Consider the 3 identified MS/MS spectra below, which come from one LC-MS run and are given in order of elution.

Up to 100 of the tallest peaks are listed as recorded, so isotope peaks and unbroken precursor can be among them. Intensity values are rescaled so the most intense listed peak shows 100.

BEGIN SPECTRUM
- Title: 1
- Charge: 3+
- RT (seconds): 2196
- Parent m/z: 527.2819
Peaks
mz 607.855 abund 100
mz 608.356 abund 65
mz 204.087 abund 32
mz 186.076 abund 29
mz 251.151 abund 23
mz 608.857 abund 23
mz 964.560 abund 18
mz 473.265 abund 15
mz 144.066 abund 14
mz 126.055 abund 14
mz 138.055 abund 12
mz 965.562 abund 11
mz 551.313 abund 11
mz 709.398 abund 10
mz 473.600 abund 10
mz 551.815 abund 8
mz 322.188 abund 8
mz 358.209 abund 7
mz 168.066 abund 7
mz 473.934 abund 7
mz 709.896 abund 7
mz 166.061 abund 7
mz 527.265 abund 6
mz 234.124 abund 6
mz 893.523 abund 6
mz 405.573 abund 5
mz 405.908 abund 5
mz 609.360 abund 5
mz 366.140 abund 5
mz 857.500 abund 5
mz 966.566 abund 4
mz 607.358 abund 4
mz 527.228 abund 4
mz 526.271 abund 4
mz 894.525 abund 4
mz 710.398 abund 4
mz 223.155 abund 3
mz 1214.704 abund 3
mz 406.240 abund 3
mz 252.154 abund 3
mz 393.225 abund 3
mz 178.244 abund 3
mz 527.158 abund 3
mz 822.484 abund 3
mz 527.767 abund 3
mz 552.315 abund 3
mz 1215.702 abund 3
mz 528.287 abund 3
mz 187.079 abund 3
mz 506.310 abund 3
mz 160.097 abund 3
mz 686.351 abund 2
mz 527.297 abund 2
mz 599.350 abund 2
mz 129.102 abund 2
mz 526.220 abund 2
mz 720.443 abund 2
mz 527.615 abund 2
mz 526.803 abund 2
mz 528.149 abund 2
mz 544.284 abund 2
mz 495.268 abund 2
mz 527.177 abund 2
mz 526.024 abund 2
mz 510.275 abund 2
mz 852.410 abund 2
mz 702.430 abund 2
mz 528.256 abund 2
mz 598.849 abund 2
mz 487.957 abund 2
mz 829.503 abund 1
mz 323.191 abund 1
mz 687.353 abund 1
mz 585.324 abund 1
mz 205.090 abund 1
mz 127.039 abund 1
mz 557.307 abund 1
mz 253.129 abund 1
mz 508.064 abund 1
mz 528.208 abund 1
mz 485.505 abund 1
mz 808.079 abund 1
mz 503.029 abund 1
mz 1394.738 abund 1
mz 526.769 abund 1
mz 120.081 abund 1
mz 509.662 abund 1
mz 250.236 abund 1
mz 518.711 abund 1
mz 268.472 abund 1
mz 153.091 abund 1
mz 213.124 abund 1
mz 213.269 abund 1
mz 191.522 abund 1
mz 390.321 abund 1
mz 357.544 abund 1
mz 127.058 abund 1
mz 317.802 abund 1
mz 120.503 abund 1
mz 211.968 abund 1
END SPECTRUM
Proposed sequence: IHAAIT(+365.13)LHPNK
Confidence in the match: strong
Calculated mass: 1578.8253 Da | Measured neutral mass: 1578.824 Da
Ions assigned: 607.855 Y0 2+, 608.356 Y0 2+ isotope, 204.087 ox HexNAc, 186.076 ox HexNAc-H2O, 251.151 b2, 608.857 Y0 2+ 2nd isotope, 964.560 y9, 473.265 Y1 3+, 144.066 ox HexNAc fragment, 138.055 ox HexNAc fragment, 965.562 y9 isotope, 551.313 y10 2+, 709.398 y6, 473.600 Y1 3+ isotope, 551.815 y10 2+ isotope, 322.188 b3, 358.209 y3, 168.066 ox HexNAc-2H2O, 473.934 Y1 3+ 2nd isotope, 893.523 y8, 405.573 Y0 3+, 405.908 Y0 3+ isotope, 609.360 Y0 2+ 3rd isotope, 366.140 ox HexHexNAc, 857.500 b8, 966.566 y9 2nd isotope, 607.358 b6, 894.525 y8 isotope, 710.398 y6 isotope, 223.155 a2, 1214.704 Y0, 406.240 Y0 3+ 2nd isotope, 252.154 b2 isotope, 393.225 b4, 822.484 y7, 552.315 y10 2+ 2nd isotope, 1215.702 Y0 isotope, 187.079 ox HexNAc-H2O isotope, 506.310 b5, 129.102 y1-H2O, 720.443 b7, 495.268 y4, 702.430 b7-H2O, 829.503 a8, 323.191 b3 isotope, 205.090 ox HexNAc isotope

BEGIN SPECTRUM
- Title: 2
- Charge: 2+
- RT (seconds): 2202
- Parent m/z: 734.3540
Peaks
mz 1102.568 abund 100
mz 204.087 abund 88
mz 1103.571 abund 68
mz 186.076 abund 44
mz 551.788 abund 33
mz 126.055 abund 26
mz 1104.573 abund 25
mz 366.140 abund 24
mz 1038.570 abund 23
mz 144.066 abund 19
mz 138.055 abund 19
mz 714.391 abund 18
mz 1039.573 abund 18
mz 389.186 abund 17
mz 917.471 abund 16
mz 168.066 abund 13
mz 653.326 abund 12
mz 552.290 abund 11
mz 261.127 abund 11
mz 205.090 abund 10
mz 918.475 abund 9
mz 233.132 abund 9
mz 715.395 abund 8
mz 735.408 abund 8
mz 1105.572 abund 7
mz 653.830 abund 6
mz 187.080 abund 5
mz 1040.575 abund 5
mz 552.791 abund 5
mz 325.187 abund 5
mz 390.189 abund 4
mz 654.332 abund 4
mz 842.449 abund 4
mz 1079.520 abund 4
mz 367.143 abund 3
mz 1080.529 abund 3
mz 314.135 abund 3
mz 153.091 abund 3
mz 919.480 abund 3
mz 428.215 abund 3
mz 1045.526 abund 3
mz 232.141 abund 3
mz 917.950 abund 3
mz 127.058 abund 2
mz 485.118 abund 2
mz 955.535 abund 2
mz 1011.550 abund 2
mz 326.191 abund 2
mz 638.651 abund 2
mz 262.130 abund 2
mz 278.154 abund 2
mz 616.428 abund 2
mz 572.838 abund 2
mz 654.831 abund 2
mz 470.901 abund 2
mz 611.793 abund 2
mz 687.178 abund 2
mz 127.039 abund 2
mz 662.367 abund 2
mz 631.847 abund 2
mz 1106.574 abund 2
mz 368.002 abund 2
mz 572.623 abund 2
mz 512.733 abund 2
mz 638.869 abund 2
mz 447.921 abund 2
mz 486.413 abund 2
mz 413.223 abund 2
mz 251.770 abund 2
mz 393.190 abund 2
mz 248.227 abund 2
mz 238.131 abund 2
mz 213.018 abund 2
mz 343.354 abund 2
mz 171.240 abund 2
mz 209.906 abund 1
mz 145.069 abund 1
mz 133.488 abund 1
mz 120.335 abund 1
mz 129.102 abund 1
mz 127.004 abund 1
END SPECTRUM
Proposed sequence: M(+15.99)LQPS(+365.13)QGLGR
Confidence in the match: strong
Calculated mass: 1466.6923 Da | Measured neutral mass: 1466.693 Da
Ions assigned: 1102.568 Y0, 204.087 ox HexNAc, 1103.571 Y0 isotope, 186.076 ox HexNAc-H2O, 551.788 Y0 2+, 1104.573 Y0 2nd isotope, 366.140 ox HexHexNAc, 144.066 ox HexNAc fragment, 138.055 ox HexNAc fragment, 714.391 y7, 389.186 b3, 168.066 ox HexNAc-2H2O, 653.326 Y1 2+, 552.290 Y0 2+ isotope, 261.127 b2, 205.090 ox HexNAc isotope, 233.132 a2, 715.395 y7 isotope, 1105.572 Y0 3rd isotope, 653.830 Y1 2+ isotope, 187.080 ox HexNAc-H2O isotope, 552.791 Y0 2+ 2nd isotope, 325.187 b3-CH4SO, 390.189 b3 isotope, 654.332 Y1 2+ 2nd isotope, 842.449 y8, 367.143 ox HexHexNAc isotope, 232.141 y2, 955.535 y9, 326.191 b3-CH4SO isotope, 262.130 b2 isotope, 654.831 Y1 2+ 3rd isotope, 145.069 ox HexNAc fragment isotope

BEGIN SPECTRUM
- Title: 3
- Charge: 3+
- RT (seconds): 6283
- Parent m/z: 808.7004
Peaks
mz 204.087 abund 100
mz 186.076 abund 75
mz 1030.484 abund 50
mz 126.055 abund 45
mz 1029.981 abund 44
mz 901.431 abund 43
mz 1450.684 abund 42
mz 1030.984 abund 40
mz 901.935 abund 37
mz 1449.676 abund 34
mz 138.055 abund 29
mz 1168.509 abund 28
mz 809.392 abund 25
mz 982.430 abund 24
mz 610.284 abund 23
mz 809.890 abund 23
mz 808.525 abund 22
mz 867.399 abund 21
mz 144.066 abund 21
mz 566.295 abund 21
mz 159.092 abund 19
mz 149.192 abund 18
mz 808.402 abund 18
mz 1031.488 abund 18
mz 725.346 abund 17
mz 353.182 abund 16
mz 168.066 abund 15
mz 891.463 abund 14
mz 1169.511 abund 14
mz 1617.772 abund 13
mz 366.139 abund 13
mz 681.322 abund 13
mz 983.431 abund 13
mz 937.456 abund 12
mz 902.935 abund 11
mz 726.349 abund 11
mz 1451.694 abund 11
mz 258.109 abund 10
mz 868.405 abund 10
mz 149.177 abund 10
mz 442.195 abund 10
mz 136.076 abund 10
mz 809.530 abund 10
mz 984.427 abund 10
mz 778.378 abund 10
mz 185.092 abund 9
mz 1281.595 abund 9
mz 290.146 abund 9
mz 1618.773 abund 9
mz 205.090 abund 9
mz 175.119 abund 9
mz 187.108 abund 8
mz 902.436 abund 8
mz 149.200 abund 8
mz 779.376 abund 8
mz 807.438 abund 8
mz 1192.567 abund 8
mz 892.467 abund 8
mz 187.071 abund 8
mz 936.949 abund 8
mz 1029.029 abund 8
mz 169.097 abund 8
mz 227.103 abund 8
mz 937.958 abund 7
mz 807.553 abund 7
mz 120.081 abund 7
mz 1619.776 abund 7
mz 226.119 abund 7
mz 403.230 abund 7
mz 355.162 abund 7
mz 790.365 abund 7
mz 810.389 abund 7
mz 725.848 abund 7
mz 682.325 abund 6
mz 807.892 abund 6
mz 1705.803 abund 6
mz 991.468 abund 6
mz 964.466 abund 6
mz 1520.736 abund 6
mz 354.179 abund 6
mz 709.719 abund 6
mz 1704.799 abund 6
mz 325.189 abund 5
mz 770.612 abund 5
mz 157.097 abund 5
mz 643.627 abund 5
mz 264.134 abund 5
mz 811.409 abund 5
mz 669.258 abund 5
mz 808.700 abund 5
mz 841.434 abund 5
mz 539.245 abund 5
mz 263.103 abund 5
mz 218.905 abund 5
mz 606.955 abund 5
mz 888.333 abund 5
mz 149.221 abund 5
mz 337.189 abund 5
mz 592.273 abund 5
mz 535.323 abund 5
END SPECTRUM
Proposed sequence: GEAPS(+365.13)PAPALWDWDYLDR
Confidence in the match: strong
Calculated mass: 2423.0805 Da | Measured neutral mass: 2423.079 Da
Ions assigned: 204.087 ox HexNAc, 186.076 ox HexNAc-H2O, 1030.484 Y0 2+ isotope, 1029.981 Y0 2+, 901.431 y15 2+, 1450.684 y11 isotope, 1030.984 Y0 2+ 2nd isotope, 901.935 y15 2+ isotope, 1449.676 y11, 138.055 ox HexNAc fragment, 1168.509 y8, 982.430 y7, 610.284 b7, 867.399 y6, 144.066 ox HexNAc fragment, 566.295 y4, 159.092 immonium W, 1031.488 Y0 2+ 3rd isotope, 725.346 y11 2+, 353.182 internal-APSP, 168.066 ox HexNAc-2H2O, 891.463 b10, 1169.511 y8 isotope, 1617.772 y13, 366.139 ox HexHexNAc, 681.322 y5, 983.431 y7 isotope, 937.456 y16 2+ isotope, 902.935 y15 2+ 3rd isotope, 726.349 y11 2+ 2nd isotope, 1451.694 y11 2nd isotope, 258.109 b3, 868.405 y6 isotope, 442.195 b5, 136.076 immonium Y, 984.427 y7 2nd isotope, 778.378 b9, 185.092 internal-PS, 1281.595 y9, 290.146 y2, 1618.773 y13 isotope, 205.090 ox HexNAc isotope, 175.119 y1, 902.436 y15 2+ 2nd isotope, 779.376 b9 isotope, 1192.567 b12, 892.467 b10 isotope, 187.071 b2, 936.949 y16 2+, 169.097 internal-AP, 937.958 y16 2+ 2nd isotope, 1619.776 y13 2nd isotope, 403.230 y3, 355.162 b4, 725.848 y11 2+ isotope, 682.325 y5 isotope, 1705.803 y14 isotope, 1704.799 y14, 157.097 internal-PS-CO, 808.700 p 3+, 539.245 b6, 337.189 internal-PAPA, 592.273 b7-H2O

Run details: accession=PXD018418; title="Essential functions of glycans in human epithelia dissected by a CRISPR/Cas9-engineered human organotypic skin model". The specimen is from Homo sapiens. Human N/TERT-1 keratinocytes, used to build CRISPR/Cas9-engineered organotypic skin tissues, were profiled for O-GalNAc glycoproteome. Digests were desialylated, enriched by Jacalin lectin weak affinity chromatography and fractionated at high pH before ETD/HCD analysis. Cell lysis in RapiGest, reduction/alkylation, trypsin/chymotrypsin/Glu-C digestion, C18 cleanup, neuraminidase, Jacalin LWAC enrichment of O-GalNAc glycopeptides, high-pH reversed-phase fractionation; Orbitrap Fusion Lumos with ETD/HCD. Experimental condition: run type: fraction series; strain: N/TERT-1 keratinocytes; material: cells; medium: Keratinocyte Serum-free Medium; extract: Jacalin LWAC O-GalNAc glycopeptide enrichment after neuraminidase; fraction: high pH fraction 3. The protease here was trypsin. Acquisition was done on Orbitrap Fusion Lumos.